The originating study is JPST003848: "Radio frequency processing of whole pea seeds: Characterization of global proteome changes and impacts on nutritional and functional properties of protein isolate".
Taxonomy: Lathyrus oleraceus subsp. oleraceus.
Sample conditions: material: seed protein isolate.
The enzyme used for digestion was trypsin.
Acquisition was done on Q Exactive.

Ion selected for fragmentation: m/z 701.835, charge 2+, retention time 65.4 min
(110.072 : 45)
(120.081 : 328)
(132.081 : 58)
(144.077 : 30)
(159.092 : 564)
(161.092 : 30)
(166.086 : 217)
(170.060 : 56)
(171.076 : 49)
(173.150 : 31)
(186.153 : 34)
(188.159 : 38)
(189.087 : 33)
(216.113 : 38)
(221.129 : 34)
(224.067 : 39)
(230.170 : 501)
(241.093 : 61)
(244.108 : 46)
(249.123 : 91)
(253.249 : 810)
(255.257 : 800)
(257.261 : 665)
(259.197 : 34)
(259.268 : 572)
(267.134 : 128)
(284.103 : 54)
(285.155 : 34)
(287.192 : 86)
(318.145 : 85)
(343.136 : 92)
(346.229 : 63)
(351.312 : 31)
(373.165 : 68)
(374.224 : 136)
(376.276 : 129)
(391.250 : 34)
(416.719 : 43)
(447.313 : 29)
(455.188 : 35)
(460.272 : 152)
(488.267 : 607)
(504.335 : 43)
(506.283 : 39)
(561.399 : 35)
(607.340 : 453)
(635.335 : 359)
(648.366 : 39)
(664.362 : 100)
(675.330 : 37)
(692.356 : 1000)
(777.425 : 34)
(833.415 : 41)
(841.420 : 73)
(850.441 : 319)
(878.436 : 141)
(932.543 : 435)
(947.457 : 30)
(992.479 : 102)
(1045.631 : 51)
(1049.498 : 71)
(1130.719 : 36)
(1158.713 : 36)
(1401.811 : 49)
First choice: [TMT6plex]-GSNFGWNGSTF
Probability correct: 99%
Mods: a TMT 6/10/11-plex tag on the N-terminus | Molecular formula: C61[13C]4H88N15[15N]O19 | Calculated mass: 1401.6516 Da | Share of listed intensity explained: 52% | Bond coverage: 10 of 10 | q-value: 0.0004 | Source protein: Phenylpyruvate tautomerase (KIW84_076784, A0A9D5A2T7) | Organism: Pisum sativum | Measured neutral mass: 1401.655 Da | Stretches of unproven order: none
Peak identities:
120.081	F immonium
159.092	W immonium
166.086	y1+
230.170	cleaved tag
249.123	y2-H2O+
259.197	a1+
267.134	y2+
287.192	b1+
346.229	a2+
374.224	b2+
460.272	a3+
488.267	b3+
607.340	a4+
635.335	b4+
664.362	a5+
675.330	b5-NH3+
692.356	b5+
850.441	a6+
878.436	b6+
992.479	b7+
1049.498	b8+